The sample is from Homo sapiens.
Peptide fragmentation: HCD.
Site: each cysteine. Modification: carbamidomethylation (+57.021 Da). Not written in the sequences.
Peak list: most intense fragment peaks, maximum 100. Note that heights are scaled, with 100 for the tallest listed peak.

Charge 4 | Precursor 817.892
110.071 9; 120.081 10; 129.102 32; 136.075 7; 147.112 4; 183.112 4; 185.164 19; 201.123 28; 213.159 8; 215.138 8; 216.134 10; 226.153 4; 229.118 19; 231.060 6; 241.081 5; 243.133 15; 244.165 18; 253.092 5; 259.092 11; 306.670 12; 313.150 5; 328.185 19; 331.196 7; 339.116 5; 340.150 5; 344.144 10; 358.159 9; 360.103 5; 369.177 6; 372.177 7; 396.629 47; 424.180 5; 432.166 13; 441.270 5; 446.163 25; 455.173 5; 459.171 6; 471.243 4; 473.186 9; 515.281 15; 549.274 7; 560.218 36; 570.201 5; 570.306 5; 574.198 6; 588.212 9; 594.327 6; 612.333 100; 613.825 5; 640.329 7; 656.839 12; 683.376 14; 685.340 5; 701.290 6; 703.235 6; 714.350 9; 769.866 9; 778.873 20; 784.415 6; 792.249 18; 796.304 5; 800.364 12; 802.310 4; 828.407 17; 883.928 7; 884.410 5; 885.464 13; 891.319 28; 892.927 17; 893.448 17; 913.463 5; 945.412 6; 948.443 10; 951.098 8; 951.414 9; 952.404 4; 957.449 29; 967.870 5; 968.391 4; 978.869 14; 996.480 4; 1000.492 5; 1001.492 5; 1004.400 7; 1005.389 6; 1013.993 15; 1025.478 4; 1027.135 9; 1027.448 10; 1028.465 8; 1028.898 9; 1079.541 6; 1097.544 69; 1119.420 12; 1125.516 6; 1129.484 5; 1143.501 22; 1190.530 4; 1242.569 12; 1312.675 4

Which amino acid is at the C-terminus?
Residue: lysine (K).

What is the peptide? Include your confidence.
1. VIDIEDDLDDVIEEVEDSKPDTTAPPSSPK (confidence 99%)

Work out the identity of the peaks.
| m/z | ion |
|---|---|
| 129.102 | y1-H2O |
| 147.112 | y1 |
| 185.164 | a2 |
| 201.123 | int. ID-CO |
| 213.159 | b2 |
| 215.138 | int. IE-CO |
| 216.134 | int. SK |
| 226.153 | y2-H2O |
| 229.118 | int. ID |
| 231.060 | int. DD |
| 241.081 | int. EE-H2O |
| 243.133 | int. IE |
| 244.165 | y2 |
| 259.092 | int. EE |
| 306.670 | y6(2+) |
| 328.185 | b3 |
| 331.196 | y3 |
| 340.150 | int. DIE-H2O |
| 344.144 | int. DDL |
| 358.159 | int. DIE |
| 360.103 | int. EDD |
| 369.177 | int. PPSS |
| 372.177 | int. IEE |
| 441.270 | b4 |
| 459.171 | int. DDLD |
| 471.243 | int. IDIE |
| 473.186 | int. DIED |
| 515.281 | y5 |
| 549.274 | y11(2+) |
| 570.306 | b5 |
| 594.327 | y6-H2O |
| 612.333 | y6 |
| 656.839 | y13(2+) |
| 683.376 | y7 |
| 685.340 | b6 |
| 714.350 | y14(2+) |
| 769.866 | y15-H2O(2+) |
| 778.873 | y15(2+) |
| 784.415 | y8 |
| 800.364 | b7 |
| 828.407 | y16(2+) |
| 883.928 | y17-H2O(2+) |
| 884.410 | y17-NH3(2+) |
| 885.464 | y9 |
| 892.927 | y17(2+) |
| 948.443 | y18-H2O(2+) |
| 957.449 | y18(2+) |
| 1000.492 | y10 |
| 1001.492 | y10 isotope |
| 1013.993 | y19(2+) |
| 1079.541 | y11-H2O |
| 1097.544 | y11 |
| 1143.501 | b10 |
| 1242.569 | b11 |
| 1312.675 | y13 |

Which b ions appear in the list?
b2, b3, b4, b5, b6, b7, b10 and b11.

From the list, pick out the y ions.
y1, y2, y3, y5, y6, y7, y8, y9, y10, y11, y13, y14, y15, y16, y17, y18 and y19.